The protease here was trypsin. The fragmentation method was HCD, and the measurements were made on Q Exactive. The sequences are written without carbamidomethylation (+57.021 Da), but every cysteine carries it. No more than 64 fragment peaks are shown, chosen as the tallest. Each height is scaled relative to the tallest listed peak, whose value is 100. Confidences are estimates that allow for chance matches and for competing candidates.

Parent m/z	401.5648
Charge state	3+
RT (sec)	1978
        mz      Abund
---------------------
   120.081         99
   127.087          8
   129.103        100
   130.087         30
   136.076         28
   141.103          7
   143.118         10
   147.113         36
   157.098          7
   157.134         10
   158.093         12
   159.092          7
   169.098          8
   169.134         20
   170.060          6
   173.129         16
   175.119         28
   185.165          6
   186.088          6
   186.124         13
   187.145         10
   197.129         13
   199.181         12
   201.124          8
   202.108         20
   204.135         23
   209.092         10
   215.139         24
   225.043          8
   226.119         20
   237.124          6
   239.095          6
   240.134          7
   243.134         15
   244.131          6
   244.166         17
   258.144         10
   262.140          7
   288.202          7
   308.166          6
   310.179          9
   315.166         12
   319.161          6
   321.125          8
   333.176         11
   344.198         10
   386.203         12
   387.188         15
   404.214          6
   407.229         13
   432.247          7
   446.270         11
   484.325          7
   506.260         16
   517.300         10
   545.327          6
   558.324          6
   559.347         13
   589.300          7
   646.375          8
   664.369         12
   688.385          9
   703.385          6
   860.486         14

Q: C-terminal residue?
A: Lysine [K].

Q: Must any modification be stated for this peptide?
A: Nope.

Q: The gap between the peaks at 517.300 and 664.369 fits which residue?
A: Gap of 147.069 observed, consistent with residue mass 147.068 for phenylalanine (F).

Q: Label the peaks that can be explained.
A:
* 147.113 = y1
* 404.214 = y3
* 517.300 = y4
* 664.369 = y5
* 860.486 = y7
* 129.103 = y1-H2O
* 130.087 = y1-NH3
* 258.144 = y2-H2O
* 386.203 = y3-H2O
* 387.188 = y3-NH3
* 344.198 = internal PVF
* 120.081 = F immonium

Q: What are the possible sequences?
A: VDKPVFIQEK
Match confidence: 0.99
Also possible: none close

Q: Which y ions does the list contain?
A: y1, y3, y4, y5 and y7.

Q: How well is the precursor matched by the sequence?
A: Theoretical m/z = 401.5642, thus error = +1.6 ppm.

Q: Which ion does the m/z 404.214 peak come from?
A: m/z: 404.214 | Ion: y3 | Description: the last 3 residues (QEK), charge 1+

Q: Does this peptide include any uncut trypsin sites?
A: Missed cleavages: none.